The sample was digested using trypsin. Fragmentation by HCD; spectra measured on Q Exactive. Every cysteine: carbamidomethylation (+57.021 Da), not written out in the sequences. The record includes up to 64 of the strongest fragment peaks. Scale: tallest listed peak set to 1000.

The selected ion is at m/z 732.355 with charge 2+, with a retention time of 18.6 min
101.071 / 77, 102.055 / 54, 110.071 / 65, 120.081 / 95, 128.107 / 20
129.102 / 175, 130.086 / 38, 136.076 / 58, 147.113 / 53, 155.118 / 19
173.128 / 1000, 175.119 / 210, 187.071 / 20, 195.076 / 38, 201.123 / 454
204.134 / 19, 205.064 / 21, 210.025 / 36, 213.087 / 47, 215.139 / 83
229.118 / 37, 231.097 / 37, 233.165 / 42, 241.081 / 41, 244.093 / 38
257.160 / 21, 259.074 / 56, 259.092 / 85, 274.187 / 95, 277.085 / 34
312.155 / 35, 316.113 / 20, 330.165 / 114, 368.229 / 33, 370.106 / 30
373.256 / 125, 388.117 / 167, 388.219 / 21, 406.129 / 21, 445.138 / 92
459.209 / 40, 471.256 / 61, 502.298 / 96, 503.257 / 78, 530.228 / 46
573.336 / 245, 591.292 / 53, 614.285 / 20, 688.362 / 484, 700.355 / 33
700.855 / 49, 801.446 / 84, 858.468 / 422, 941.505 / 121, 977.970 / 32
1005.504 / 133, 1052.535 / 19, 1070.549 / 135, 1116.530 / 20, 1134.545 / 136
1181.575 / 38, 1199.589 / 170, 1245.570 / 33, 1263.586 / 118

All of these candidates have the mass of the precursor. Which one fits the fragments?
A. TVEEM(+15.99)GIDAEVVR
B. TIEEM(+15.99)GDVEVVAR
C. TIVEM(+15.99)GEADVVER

A
The b and y ion matches total 15 for A, 3 for B and 4 for C.

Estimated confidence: 99%
Identified fragments: 102.06 is immonium E | 173.13 is a2 | 175.12 is y1 | 187.07 is int. DA | 201.12 is b2 | 205.06 is int. M(+15.99)G | 229.12 is int. VE | 231.10 is int. EE-CO | 241.08 is int. EE-H2O | 257.16 is y2-NH3 | 259.07 is int. EM(+15.99)-H2O | 259.09 is int. EE | 274.19 is y2 | 277.09 is int. EM(+15.99) | 312.16 is b3-H2O | 316.11 is int. DAE | 330.17 is b3 | 373.26 is y3 | 388.12 is int. EEM(+15.99)-H2O | 406.13 is int. EEM(+15.99) | 459.21 is b4 | 471.26 is y9-CH4SO^2 | 502.30 is y4 | 503.26 is y9^2 | 573.34 is y5 | 688.36 is y6 | 700.36 is precursor-CH4SO^2 | 700.86 is precursor-CH4SO^2 13C | 801.45 is y7 | 858.47 is y8 | 941.51 is y9-CH4SO | 1005.50 is y9 | 1070.55 is y10-CH4SO | 1116.53 is y10-H2O | 1134.55 is y10 | 1199.59 is y11-CH4SO | 1245.57 is y11-H2O | 1263.59 is y11